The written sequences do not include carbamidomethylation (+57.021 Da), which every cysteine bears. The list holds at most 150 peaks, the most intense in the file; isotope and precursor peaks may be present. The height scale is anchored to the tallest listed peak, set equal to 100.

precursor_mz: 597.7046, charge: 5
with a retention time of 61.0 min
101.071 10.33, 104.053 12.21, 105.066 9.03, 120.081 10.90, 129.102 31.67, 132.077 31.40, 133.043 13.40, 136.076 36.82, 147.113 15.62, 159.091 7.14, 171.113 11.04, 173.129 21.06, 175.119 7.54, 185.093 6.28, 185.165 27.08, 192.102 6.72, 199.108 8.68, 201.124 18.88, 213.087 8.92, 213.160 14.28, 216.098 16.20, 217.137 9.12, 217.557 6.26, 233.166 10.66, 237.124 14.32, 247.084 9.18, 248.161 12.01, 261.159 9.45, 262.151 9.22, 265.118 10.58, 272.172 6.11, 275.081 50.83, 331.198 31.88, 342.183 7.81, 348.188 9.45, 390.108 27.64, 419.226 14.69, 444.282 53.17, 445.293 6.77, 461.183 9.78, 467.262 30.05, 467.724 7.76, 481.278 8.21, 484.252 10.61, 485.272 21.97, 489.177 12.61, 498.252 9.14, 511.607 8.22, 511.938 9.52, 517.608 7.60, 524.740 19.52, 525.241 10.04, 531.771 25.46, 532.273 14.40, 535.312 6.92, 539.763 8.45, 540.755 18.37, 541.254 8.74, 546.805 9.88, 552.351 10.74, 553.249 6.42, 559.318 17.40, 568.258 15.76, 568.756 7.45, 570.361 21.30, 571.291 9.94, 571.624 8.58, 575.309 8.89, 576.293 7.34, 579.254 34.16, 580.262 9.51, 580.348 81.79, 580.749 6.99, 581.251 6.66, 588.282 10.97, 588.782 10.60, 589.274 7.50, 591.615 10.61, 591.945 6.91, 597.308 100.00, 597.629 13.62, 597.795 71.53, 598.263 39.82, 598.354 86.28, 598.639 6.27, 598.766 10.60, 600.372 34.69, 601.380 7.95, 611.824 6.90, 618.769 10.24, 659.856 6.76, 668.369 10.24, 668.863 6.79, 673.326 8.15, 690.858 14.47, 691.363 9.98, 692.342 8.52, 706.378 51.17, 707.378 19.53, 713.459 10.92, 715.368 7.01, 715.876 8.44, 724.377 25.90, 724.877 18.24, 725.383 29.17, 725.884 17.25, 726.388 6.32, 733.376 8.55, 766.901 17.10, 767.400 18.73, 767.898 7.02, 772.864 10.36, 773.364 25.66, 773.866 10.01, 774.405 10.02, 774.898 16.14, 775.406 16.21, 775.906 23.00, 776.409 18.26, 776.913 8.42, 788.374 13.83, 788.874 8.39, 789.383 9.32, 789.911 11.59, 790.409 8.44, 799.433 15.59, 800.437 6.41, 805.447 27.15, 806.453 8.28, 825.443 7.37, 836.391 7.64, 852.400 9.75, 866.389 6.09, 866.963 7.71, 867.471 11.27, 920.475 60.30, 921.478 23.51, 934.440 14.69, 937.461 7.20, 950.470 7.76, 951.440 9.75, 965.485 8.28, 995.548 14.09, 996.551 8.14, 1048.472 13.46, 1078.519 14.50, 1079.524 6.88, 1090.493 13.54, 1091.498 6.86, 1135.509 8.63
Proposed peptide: LKTNHIGHTGYLNTVTVSPDGSLCASGGK [probable]
Modified residues: only the fixed ones; Chemical formula: C127H206N38O43S; Share of listed intensity explained: 20%; Species: Mus musculus; Order not fixed by the main ion series: L1-Y11, T16-V17, P19-D20, G21-S22
Fragment matches:
* 129.102 = y(1)-H2O
* 133.043 = immonium C(cam)
* 136.076 = immonium Y
* 147.113 = y(1)
* 261.159 = y(3)
* 348.188 = y(4)
* 419.226 = y(5)
* 517.608 = b(14)+++
* 524.740 = y(11)++
* 525.241 = y(11)++ iso1
* 568.258 = y(12)++
* 568.756 = y(12)++ iso1
* 579.254 = y(6)
* 580.262 = y(6) iso1
* 611.824 = b(11)++
* 659.856 = b(12)-NH3++
* 668.369 = b(12)++
* 692.342 = y(7)
* 725.383 = b(13)++
* 725.884 = b(13)++ iso1
* 726.388 = b(13)++ iso2
* 766.901 = b(14)-H2O++
* 767.400 = b(14)-NH3++
* 767.898 = b(14)-NH3++ iso1
* 775.906 = b(14)++
* 776.409 = b(14)++ iso1
* 776.913 = b(14)++ iso2
* 825.443 = b(15)++
* 836.391 = y(9)
* 866.963 = b(16)-H2O++
* 867.471 = b(16)-H2O++ iso1
* 1048.472 = y(11)
* 1135.509 = y(12)
Likely co-fragmented peptide: NCDVFDPVTK/2 at m/z 597.78, with y(2) 248.161, b(2) 275.081, b(3) 390.108, y(4) 444.282, b(4) 489.177, y(6) 706.378, y(7) 805.447, y(8) 920.475

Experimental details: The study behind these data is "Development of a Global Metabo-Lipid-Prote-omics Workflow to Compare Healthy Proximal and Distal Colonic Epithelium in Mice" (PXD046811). The material is from Mus musculus. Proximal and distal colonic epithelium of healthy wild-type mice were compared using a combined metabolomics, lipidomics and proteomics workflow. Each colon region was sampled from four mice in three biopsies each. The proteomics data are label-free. Recorded for this sample: genotype: wild type; health: healthy. The peptides result from digestion with trypsin. These are HCD spectra acquired on Q Exactive HF-X.